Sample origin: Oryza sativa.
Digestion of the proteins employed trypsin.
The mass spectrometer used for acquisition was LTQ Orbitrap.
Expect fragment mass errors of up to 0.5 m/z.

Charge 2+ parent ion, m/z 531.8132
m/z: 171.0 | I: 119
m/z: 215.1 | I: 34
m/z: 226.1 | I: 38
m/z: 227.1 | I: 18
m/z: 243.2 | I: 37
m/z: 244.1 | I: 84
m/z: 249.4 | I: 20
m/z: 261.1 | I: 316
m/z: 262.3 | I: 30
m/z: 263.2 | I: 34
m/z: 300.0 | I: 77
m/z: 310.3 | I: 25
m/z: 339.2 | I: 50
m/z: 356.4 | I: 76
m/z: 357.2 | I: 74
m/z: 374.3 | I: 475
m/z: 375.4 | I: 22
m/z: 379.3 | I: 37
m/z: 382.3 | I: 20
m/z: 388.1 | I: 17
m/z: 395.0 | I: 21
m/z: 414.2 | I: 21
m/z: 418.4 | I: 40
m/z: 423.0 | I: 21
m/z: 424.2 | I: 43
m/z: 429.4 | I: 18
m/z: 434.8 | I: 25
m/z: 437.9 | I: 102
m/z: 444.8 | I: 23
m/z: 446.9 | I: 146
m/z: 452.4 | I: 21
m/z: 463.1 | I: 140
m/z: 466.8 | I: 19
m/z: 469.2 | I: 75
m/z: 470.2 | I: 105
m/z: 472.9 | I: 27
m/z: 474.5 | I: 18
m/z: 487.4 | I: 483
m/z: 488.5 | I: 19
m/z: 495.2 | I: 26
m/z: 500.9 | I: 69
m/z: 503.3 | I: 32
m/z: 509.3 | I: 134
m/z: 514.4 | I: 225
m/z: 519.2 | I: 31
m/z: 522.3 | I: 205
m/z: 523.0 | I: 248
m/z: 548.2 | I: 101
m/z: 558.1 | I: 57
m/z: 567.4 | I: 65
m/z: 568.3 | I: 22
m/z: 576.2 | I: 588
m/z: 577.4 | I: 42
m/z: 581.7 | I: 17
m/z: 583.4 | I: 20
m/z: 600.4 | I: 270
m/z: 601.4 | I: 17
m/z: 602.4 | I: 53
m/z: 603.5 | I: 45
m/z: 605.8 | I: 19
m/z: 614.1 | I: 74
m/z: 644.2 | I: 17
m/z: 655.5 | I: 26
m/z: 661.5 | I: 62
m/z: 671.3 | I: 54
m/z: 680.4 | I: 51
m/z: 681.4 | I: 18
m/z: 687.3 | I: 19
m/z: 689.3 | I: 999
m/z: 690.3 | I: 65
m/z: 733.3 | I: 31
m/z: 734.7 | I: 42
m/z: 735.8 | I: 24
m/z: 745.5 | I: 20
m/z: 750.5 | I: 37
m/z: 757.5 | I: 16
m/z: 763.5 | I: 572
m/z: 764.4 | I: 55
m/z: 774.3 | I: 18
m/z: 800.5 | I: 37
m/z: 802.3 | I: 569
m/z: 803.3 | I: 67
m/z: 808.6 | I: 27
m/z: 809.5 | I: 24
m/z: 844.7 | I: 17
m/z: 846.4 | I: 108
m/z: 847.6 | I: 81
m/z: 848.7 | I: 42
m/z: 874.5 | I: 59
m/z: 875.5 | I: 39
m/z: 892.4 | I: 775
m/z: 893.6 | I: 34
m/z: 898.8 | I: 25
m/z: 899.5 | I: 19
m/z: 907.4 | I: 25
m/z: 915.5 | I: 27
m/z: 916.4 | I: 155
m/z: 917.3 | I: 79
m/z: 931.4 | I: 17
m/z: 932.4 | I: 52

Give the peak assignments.
261.1 → y2 +NK
374.3 → y3 +L
487.4 → y4 +L
600.4 → y5 +L
763.5 → y6 +Y
892.4 → y7 +E
446.9 → y7++
171.0 → b2 +GI
300.0 → b3 +E
463.1 → b4 +Y
576.2 → b5 +L
689.3 → b6 +L
802.3 → b7 +L
916.4 → b8 +N
470.2 → y4-NH3
437.9 → y7-H2O++
671.3 → b6-H2O
548.2 → a5
244.1 → y2-NH3 or y4++
523.0 → parent-H2O++
375.4 → y3 M+1
488.5 → y4 M+1
577.4 → b5 M+1
601.4 → y5 M+1
690.3 → b6 M+1
764.4 → y6 M+1
803.3 → b7 M+1
917.3 → b8 M+1

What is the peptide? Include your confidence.
GIEYLLLNK
Confidence: 0.99
Other possibilities: none